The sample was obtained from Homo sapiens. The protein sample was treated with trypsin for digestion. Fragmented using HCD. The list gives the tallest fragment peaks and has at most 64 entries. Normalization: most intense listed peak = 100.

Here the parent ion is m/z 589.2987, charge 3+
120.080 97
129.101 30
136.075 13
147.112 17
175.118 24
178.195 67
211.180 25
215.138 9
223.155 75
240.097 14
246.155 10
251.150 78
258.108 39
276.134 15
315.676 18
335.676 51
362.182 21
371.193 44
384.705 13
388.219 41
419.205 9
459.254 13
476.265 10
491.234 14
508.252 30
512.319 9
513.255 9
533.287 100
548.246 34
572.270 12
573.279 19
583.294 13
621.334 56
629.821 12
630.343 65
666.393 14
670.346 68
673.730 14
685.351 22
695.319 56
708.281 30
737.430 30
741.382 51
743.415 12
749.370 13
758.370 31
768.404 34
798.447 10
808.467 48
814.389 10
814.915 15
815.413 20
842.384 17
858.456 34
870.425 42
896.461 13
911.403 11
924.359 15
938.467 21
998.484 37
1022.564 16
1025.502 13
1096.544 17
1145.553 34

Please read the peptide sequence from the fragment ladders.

Precursor: m/z 589.2987; charge: 3+; neutral mass: 1764.874 Da.

The y ladder begins at 19.018 (water plus a proton) and is read from the C-terminus:
y1 175.118: +156.100 = R
y2 246.155: +71.037 = A
y4 476.265: +230.110 = a gap that may be E + T, or M + V (this step gives no order)
y5 533.287: +57.022 = G
y6 670.346: +137.059 = H
y7 741.382: +71.036 = A
y8 870.425: +129.043 = E
y9 998.484: +128.059 = Q
y10 1145.553: +147.069 = F
Step from the final y ion to the whole peptide (MH+): 620.33 = an open gap

Series: b; read from: N-terminus; start: a proton (1.007):
b2 251.150: +250.143 = a gap that may be H + L/I (this step gives no order)
b4 508.252: +257.102 = a gap that may be A + W, or C(+57.02) + P, or E + Q (this step gives no order)
b5 621.334: +113.082 = L/I
b6 768.404: +147.070 = F
b7 896.461: +128.057 = Q
b8 1025.502: +129.041 = E
b9 1096.544: +71.042 = A

So far the sequence reads <250.143><257.102>LFQEAHG<230.110>AR, with masses in place of the unread parts. L stands for leucine or isoleucine, which have the same mass.

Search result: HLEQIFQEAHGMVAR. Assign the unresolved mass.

Gap 250.143 -> HL (250.143)
Gap 257.102 -> EQ (257.101)
Gap 230.110 -> MV (230.109)
The peptide's calculated mass is 1764.873 Da.

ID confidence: high
Peak identities: 533.287 -> y5; 120.080 -> Imm-F; 251.150 -> b2; 223.155 -> a2; 670.346 -> y6; 621.334 -> b5; 335.676 -> y6 2+; 741.382 -> y7; 371.193 -> y7 2+; 870.425 -> y8; 258.108 -> internal EQ; 998.484 -> y9; 768.404 -> b6; 1145.553 -> y10; 758.370 -> y13 2+; 508.252 -> b4; 175.118 -> y1; 362.182 -> b3-H2O; 815.413 -> y14 2+ M+1; 573.279 -> y10 2+; 1096.544 -> b9; 276.134 -> internal FQ; 814.915 -> y14 2+; 240.097 -> internal EQ-H2O; 583.294 -> p-H2O 3+; 384.705 -> b6 2+; 749.370 -> y13-H2O 2+; 1025.502 -> b8; 896.461 -> b7; 629.821 -> y11 2+; 246.155 -> y2; 476.265 -> y4; 513.255 -> b8 2+